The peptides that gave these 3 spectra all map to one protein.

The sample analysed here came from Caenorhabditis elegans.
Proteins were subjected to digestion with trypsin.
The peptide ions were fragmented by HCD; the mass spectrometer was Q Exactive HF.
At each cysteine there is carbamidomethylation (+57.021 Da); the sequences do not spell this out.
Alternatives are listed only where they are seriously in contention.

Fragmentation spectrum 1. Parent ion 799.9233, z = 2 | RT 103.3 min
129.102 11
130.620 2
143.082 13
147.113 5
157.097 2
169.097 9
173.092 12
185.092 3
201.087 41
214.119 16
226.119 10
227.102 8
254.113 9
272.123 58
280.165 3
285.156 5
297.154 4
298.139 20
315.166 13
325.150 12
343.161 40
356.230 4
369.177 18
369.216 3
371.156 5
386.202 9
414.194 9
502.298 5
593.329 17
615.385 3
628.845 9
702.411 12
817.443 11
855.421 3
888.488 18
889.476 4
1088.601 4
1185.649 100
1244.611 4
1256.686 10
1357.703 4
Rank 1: AEAAAPSIADSLNQLK
P(correct): 0.99
Could also be: n/a
Explained peaks: y1 (147.113); y4 (502.298); y5 (615.385); y6 (702.411); y7 (817.443); y8 (888.488); y10 (1088.601); y11 (1185.649); y11(2+) (593.329); y12 (1256.686); y12(2+) (628.845); b2 (201.087); b3 (272.123); b4 (343.161); b5 (414.194); y1-18 (129.102); b3-18 (254.113); b4-18 (325.150); a2 (173.092); a4 (315.166); a5 (386.202); int AA (143.082); int PS-28 (157.097); int AP (169.097); int PS (185.092); int AAA (214.119); int APSI (369.216)

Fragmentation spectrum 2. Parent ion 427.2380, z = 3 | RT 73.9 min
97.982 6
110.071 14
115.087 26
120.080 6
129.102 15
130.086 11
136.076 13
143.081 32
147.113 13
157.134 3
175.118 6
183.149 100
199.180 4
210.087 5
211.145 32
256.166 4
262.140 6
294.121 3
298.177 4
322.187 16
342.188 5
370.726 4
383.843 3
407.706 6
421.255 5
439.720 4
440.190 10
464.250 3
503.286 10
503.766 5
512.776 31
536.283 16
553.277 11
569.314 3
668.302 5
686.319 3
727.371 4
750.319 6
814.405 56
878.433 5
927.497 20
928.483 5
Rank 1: AALPISSHQLDK
P(correct): 0.99
Could also be: n/a
Explained peaks: y1 (147.113); y2 (262.140); y4 (503.286); y6 (727.371); y7 (814.405); y7(2+) (407.706); y8 (927.497); y8(2+) (464.250); y9(2+) (512.776); y9(3+) (342.188); y10(2+) (569.314); b2 (143.081); b3 (256.166); y1-18 (129.102); y1-17 (130.086); y9-18(2+) (503.766); a2 (115.087); int LP-28 (183.149); int LP (211.145); int PIS (298.177); int SSHQ (440.190); imm H (110.071)

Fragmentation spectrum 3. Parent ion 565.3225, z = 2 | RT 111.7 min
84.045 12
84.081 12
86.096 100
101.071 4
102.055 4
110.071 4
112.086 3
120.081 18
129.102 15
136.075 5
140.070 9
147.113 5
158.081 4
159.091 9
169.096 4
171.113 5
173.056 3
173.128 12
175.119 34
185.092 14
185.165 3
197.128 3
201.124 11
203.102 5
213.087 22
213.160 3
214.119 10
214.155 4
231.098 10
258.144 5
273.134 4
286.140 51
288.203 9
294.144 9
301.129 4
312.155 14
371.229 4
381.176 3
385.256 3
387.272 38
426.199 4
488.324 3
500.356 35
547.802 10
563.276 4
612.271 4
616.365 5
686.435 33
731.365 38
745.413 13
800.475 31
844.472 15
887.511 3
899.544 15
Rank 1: ETVNWIVIR
P(correct): 0.99
Could also be: n/a
Explained peaks: y1 (175.119); y2 (288.203); y3 (387.272); y4 (500.356); y5 (686.435); y6 (800.475); y7 (899.544); b2 (231.098); b2-18 (213.087); b3-18 (312.155); b4-18 (426.199); a1 (102.055); a2 (203.102); int TV-28 (173.128); int IV-28 (185.165); int TV (201.124); int IV (213.160); int VN (214.119); int NW-28 (273.134); int NW (301.129); imm E-18 (84.045); imm L/I (86.096); imm R-17 (112.086); imm W (159.091)

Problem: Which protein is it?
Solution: Carbonic anhydrase (cah-6, O02637).

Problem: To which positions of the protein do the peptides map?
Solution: AEAAAPSIADSLNQLK (18-33), ETVNWIVIR (249-257), AALPISSHQLDK (258-269).

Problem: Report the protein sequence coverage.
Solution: Coverage: 37 of 319 residues, 12%.